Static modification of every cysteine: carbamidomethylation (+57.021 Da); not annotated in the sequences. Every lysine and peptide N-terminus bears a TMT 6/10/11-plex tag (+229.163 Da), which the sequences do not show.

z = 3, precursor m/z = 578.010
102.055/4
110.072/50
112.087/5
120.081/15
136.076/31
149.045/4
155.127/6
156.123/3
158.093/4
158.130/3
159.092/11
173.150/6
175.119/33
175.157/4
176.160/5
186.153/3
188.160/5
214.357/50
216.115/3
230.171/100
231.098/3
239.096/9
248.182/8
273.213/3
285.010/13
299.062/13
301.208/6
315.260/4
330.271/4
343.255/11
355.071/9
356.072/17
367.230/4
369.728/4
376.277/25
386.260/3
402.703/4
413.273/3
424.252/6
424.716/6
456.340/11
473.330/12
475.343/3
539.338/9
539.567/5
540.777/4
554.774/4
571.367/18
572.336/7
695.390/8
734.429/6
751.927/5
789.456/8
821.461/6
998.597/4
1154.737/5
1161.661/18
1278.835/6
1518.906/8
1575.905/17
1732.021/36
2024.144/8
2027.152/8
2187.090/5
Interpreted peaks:
175.119  y1 +R
998.597  y6
1161.661  y7 +Y
695.390  y9^2+ +LD
343.255  b1 +L
456.340  b2 +L
571.367  b3 +D
734.429  b4 +Y
821.461  b5 +S
158.093  y1-17
315.260  a1
572.336  precursor-17^3+
1732.021  precursor
102.055  imm. E
110.072  imm. H
112.087  imm. R-17
136.076  imm. Y
230.171  cleaved tag
Potential peptides:
- LLDYSLHKER (secure)
Calculated monoisotopic mass: 1731.0085 Da
Share of listed intensity explained: 50%
Bonds covered: 6 of 9
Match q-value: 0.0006
Protein match: Protein canopy homolog 3 (CNPY3, Q9BT09)
Position in protein: 107-116
Measured neutral mass: 1731.008 Da
Residues the ladder does not order: L6-E9

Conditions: The sample under study is from Homo sapiens. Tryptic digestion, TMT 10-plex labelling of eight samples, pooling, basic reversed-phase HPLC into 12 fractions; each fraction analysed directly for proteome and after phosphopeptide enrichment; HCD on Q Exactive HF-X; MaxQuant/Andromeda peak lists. Conditions of this sample: strain: iPSC line with NKX2-1 GFP and SFTPC tdTomato reporters; material: iPSC-derived alveolar epithelial type 2 cells; genotype: doxycycline-inducible KRAS G12D in AAVS1; extract: whole proteome; tmt mix: doxycycline vs vehicle. The sample was digested using trypsin. Acquisition was done on Q Exactive HF-X. Peaks come from MaxQuant's processed lists, in which most multiply charged fragments are given as 1+.